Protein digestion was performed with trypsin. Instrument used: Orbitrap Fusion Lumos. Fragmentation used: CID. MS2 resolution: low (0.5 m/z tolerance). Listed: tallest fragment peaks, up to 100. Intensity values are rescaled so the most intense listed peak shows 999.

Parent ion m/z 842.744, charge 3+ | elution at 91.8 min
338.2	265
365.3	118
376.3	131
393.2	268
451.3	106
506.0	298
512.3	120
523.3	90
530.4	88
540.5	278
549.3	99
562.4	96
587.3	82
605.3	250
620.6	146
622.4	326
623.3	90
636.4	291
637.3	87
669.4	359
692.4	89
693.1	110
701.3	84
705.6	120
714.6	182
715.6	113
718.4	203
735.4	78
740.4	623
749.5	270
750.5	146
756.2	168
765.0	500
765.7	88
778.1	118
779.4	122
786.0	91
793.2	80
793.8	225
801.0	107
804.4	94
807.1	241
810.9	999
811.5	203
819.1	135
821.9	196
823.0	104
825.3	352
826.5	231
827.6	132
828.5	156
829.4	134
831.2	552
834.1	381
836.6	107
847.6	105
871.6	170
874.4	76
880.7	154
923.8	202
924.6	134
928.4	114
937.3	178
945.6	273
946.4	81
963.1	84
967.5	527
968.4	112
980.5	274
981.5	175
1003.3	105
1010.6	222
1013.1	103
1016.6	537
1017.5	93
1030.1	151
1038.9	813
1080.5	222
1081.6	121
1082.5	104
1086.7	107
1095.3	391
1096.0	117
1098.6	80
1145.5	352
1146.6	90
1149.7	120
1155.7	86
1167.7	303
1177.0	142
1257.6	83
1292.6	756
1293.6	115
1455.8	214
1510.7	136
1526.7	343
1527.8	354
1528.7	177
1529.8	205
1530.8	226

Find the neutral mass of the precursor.
2525.210 Da, i.e. (m/z − 1.00728) × 3.

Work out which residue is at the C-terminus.
The residue is arginine (R).

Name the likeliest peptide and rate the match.
(+229.16)-TQYPQYSC(+57.02)STTGSSLNAIYR
P(correct): 0.99
Lower-ranked matches: none

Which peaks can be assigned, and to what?
y2: 338.2
y3: 451.3
b3-NH3: 605.3
b3: 622.4
b3 13C: 623.3
y5: 636.4
y5 13C: 637.3
y6: 749.5
y6 13C: 750.5
b11-H2O(2+): 765.0
b12-H2O(2+): 793.2
b5: 847.6
y9: 980.5
y9 13C: 981.5
b17(2+): 1038.9
b7-NH3: 1080.5
b18(2+): 1095.3
y19(2+): 1098.6
b19-H2O(2+): 1167.7
b8: 1257.6

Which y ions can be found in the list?
y2, y3, y5, y6, y9 and y19.